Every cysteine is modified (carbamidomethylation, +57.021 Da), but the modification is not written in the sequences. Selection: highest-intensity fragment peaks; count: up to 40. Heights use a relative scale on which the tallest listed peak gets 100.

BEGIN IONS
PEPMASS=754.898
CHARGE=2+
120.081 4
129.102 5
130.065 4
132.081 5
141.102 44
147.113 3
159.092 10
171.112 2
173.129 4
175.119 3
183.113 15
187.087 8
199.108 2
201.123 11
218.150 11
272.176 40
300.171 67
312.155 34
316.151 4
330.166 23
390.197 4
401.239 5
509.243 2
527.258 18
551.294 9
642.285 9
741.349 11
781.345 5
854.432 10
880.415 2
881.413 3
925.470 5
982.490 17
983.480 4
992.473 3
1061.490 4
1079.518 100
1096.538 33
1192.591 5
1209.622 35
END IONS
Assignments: 129.102: y1-H2O; 147.113: y1; 159.092: imm. W; 201.123: y2-NH3; 218.150: y2; 272.176: a2; 300.171: b2; 316.151: y3-NH3; 390.197: y4; 509.243: y5-H2O; 527.258: y5; 551.294: b10-H2O^2+; 642.285: y6; 741.349: y7; 854.432: y8; 925.470: y9; 982.490: y10; 1079.518: y11-NH3; 1096.538: y11; 1192.591: y12-NH3; 1209.622: y12
Interpretation: IWLNGALVDHGDAK
ID confidence: 99%
Could also be: -
PTMs: none; Intensity explained: 70%; Backbone bonds with an ion: 11 of 13; Protein: Branched-chain-amino-acid aminotransferase (ilvE2, A0A060HII9); Residues: 8-21; Species: Nitrososphaera viennensis; Measured neutral mass: 1507.781 Da; Residues the ladder does not order: I1-W2, G11-D12

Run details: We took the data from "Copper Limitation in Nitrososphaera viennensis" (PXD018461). The sample is from Nitrososphaera viennensis EN76. The sample: strain: EN76; material: cells; treatment: copper limitation (TETA chelator); time: 13 days; extract: TRIzol protein extract. Proteolysis: trypsin. Which instrument? Q Exactive Plus. Note that fragments of known charge are reported as if singly charged.